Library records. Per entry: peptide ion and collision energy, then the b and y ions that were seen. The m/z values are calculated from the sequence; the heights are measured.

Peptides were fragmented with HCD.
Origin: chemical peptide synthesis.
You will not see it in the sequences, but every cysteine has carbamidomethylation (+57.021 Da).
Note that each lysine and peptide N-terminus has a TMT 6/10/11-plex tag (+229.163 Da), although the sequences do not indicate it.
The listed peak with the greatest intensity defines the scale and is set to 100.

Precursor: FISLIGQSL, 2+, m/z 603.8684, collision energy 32
132.102: 11 y1 | 219.134: 43 y2 | 347.193: 2 y3 | 377.239: 6 b1 | 404.214: 2 y4 | 490.323: 10 b2
517.298: 1 y5 | 577.355: 24 b3 | 690.439: 100 b4 | 803.523: 51 b5 | 860.544: 23 b6 | 988.603: 14 b7
1075.635: 1 b8

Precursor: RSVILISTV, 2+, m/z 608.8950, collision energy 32
118.086: 5 y1 | 219.134: 52 y2 | 306.166: 19 y3 | 343.232: 14 b4++ | 386.271: 5 b1 | 399.774: 81 b5++
456.316: 100 b6++ | 499.832: 90 b7++ | 532.334: 14 y5 | 550.355: 62 b8++ | 685.456: 14 b4 | 798.540: 38 b5
911.624: 33 b6 | 998.656: 14 b7

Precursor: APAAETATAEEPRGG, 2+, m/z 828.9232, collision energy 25
301.207: 100 b1 | 386.215: 77 y4 | 469.297: 5 b3 | 515.257: 17 y5 | 540.334: 6 b4 | 669.377: 11 b5
678.823: 25 y14++ | 762.896: 19 b13++ | 770.425: 2 b6 | 841.462: 7 b7 | 887.422: 4 y9 | 942.509: 4 b8
988.469: 10 y10 | 1013.547: 4 b9 | 1117.512: 4 y11 | 1142.589: 13 b10 | 1188.549: 5 y12 | 1271.632: 40 b11
1356.639: 55 y14

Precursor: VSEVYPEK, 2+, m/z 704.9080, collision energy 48
329.239: 47 b1 | 376.276: 51 y1 | 416.271: 37 b2 | 505.318: 9 y2 | 545.313: 100 b3 | 602.371: 44 y3
644.382: 27 b4 | 765.434: 10 y4 | 807.445: 5 b5 | 864.503: 1 y5

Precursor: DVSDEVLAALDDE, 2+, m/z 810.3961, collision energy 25
148.060: 13 y1 | 263.087: 40 y2 | 378.114: 30 y3 | 491.198: 57 y4 | 562.235: 50 y5 | 633.273: 27 y6
646.325: 10 b4 | 746.357: 13 y7 | 775.367: 27 b5 | 874.436: 100 b6 | 987.520: 80 b7 | 1058.557: 90 b8
1129.594: 83 b9 | 1242.678: 10 b10 | 1357.705: 7 b11